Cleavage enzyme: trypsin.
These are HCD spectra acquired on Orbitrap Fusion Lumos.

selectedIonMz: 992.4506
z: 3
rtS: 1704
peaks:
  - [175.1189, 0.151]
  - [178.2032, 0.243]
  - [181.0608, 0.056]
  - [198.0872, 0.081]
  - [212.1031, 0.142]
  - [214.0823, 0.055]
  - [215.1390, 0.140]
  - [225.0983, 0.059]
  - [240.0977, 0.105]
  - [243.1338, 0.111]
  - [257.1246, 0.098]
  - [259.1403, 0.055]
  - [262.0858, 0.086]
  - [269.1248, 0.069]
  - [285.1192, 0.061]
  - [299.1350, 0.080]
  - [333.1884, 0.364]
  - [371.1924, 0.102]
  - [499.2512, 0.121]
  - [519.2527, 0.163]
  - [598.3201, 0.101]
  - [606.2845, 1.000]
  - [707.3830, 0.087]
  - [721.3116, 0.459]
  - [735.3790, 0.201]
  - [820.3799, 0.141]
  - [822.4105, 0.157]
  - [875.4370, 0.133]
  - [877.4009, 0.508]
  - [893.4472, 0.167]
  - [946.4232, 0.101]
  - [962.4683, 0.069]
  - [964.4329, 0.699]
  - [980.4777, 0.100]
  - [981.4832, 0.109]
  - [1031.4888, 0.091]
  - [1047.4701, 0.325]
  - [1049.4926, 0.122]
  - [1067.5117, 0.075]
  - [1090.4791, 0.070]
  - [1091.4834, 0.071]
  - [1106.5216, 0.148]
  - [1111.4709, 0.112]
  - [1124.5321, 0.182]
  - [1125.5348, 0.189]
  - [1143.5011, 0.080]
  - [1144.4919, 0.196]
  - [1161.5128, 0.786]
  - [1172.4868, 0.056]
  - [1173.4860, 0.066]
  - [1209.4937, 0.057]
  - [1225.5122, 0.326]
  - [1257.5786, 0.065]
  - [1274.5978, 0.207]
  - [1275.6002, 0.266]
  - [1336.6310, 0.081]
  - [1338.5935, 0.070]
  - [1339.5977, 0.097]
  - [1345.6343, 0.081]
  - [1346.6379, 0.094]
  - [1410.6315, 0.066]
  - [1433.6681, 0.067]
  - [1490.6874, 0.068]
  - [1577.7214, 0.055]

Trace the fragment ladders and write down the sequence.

From precursor m/z 992.4506 and charge 3+, the neutral mass comes to 2974.330 Da.

y series read C-terminus first; origin at water plus a proton (19.018):
y1 175.1189: +156.1011 = R
y3 333.1884: +158.0695 = a gap that fits A + S, or G + T (order open)
y(n) 519.2527: +186.0643 = a gap that fits W, or A + D, or E + G (order open)
y(n) 606.2845: +87.0318 = S
y(n) 721.3116: +115.0271 = D
y(n) 820.3799: +99.0683 = V
y(n) 877.4009: +57.0210 = G
y(n) 964.4329: +87.0320 = S
y(n) 1111.4709: +147.0380 = M(+15.99)
y(n) 1225.5122: +114.0413 = N
y(n) 1338.5935: +113.0813 = L/I
Final y -> MH+: 1636.74 = a stretch of undetermined residues

Beginning at a proton (1.007), read the b ions from the N-terminus:
b2 243.1338: +242.1265 = a gap that fits E + L/I (order open)
b3 371.1924: +128.0586 = Q
b4 499.2512: +128.0588 = Q
b5 598.3201: +99.0689 = V
b6 735.3790: +137.0589 = H
b7 822.4105: +87.0315 = S
b8 893.4472: +71.0367 = A
b9 980.4777: +87.0305 = S
b10 1067.5117: +87.0340 = S
b11 1124.5321: +57.0204 = G

b 1124.5321 plus y 1338.5935 differs from the neutral mass plus two protons by 513.22 = a stretch of undetermined residues

Sequence with mass gaps: {242.1265}QQVHSASSG{513.22}LNM[Oxidation]SGVDS{186.0643}{158.0695}R. L stands for leucine or isoleucine, which have the same mass.

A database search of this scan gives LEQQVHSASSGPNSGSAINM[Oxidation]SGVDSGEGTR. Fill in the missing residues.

242.1265: LE, 242.127 by calculation
513.22: PNSGSA, 513.218 by calculation
186.0643: GE, 186.064 by calculation
158.0695: GT, 158.069 by calculation
The whole peptide comes to 2974.332 Da, against 2974.330 measured.

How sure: almost certain
Ion assignments:
- y1, 175.1189
- internal PN, 212.1031
- a2, 215.1390
- internal HS, 225.0983
- b2, 243.1338
- internal QQ, 257.1246
- y2-NH3, 259.1403
- internal NM[Oxidation], 262.0858
- internal GPN, 269.1248
- internal PNS, 299.1350
- y3, 333.1884
- b3, 371.1924
- b4, 499.2512
- y5, 519.2527
- b5, 598.3201
- y6, 606.2845
- a6, 707.3830
- y7, 721.3116
- b6, 735.3790
- y8, 820.3799
- b7, 822.4105
- b8-H2O, 875.4370
- y9, 877.4009
- b8, 893.4472
- y10-H2O, 946.4232
- b9-H2O, 962.4683
- y10, 964.4329
- b9, 980.4777
- b9 iso1, 981.4832
- y11-CH4SO, 1047.4701
- b10-H2O, 1049.4926
- b10, 1067.5117
- b11-H2O, 1106.5216
- y11, 1111.4709
- b11, 1124.5321
- b11 iso1, 1125.5348
- y12-CH4SO, 1161.5128
- y12, 1225.5122
- y13-CH4SO, 1274.5978
- y13-CH4SO iso1, 1275.6002
- y13, 1338.5935
- y13 iso1, 1339.5977
- y14-CH4SO, 1345.6343
- y14-CH4SO iso1, 1346.6379